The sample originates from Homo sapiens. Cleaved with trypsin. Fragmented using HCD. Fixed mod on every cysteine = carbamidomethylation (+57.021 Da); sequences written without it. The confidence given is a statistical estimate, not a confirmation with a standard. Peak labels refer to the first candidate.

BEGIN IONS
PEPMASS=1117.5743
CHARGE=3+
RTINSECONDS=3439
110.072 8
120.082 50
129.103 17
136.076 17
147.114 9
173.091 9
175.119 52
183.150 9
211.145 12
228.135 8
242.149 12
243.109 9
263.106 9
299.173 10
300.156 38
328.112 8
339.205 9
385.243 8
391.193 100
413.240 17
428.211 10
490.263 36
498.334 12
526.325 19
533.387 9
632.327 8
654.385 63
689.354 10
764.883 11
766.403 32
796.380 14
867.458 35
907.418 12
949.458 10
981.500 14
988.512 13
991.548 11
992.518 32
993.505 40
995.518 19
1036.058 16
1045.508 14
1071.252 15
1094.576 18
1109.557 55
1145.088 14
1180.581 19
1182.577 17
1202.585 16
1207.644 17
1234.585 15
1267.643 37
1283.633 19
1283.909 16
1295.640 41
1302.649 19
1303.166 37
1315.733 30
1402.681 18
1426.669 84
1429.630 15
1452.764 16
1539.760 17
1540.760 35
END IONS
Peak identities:
- imm. F, 120.082
- imm. Y, 136.076
- y1, 175.119
- internal IN, 228.135
- internal IQ, 242.149
- internal NQ, 243.109
- b3, 300.156
- internal PDD, 328.112
- internal IQP, 339.205
- a4, 385.243
- y3, 391.193
- b4, 413.240
- y4, 490.263
- b5, 526.325
- b6, 654.385
- y6, 766.403
- y7, 867.458
- b9, 981.500
- y8, 995.518
- b10, 1094.576
- y9, 1109.557
- y10, 1180.581
- b11, 1207.644
- y11, 1295.640
- y12, 1426.669
- y13, 1539.760
- y13 13C, 1540.760
Candidate peptides: {"LEGLIQPDDLINQLTFIMDANQTYLVSER isolated at M+1": "85%"}
Modified residues: none
Chemical formula: C148H237N37O49S
Monoisotopic mass: 3348.6912 Da
Protein: FAS-associated factor 2 (FAF2, Q96CS3)
Measured neutral mass: 3349.701 Da (M+1 peak)
Stretches of unproven order: L1-G3, P7-D9, N12-F16, Y24-L25, S27-E28